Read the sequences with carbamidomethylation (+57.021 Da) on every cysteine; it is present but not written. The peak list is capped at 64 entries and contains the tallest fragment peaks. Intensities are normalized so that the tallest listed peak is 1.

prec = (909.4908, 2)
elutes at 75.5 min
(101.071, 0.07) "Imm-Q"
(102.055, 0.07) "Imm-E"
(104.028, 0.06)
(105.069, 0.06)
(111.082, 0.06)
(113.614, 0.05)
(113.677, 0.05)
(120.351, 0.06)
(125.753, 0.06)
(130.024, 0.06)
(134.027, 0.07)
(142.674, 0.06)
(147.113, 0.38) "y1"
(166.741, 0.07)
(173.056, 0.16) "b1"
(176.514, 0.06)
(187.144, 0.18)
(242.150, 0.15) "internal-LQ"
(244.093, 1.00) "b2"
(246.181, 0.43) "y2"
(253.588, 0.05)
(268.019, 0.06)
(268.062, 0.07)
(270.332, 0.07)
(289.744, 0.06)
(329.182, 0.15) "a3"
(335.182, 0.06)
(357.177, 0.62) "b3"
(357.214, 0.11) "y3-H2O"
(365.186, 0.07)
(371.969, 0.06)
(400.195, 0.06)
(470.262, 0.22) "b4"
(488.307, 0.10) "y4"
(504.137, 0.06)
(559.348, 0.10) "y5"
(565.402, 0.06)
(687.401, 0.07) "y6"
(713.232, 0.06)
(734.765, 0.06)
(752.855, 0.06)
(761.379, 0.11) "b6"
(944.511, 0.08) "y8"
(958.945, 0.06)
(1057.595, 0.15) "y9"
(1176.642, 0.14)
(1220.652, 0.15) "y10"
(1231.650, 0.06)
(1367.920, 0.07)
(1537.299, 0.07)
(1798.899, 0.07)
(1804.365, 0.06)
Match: [Carbamyl]-EALLQYLEQQALEVK
Estimated probability: 99%
Calculated monoisotopic mass: 1816.9571 Da; Precursor mass error: +5.5 ppm; Intensity explained: 64%; Bond coverage: 12 of 14; Species: Homo sapiens; Observed mass: 1816.967 Da

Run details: The sample is from Homo sapiens. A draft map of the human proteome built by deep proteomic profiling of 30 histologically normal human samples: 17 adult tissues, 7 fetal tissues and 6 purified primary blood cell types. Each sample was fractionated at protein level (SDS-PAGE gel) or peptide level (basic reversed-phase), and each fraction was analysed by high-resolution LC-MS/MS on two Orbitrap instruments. Experimental condition: clinical group: histologically normal; time: adult; material: esophagus; extract: basic reversed-phase peptide fractionation; method: basic reversed-phase fractionation, LTQ Orbitrap Velos; fraction: 16. enzyme=trypsin. Fragmentation mode: HCD.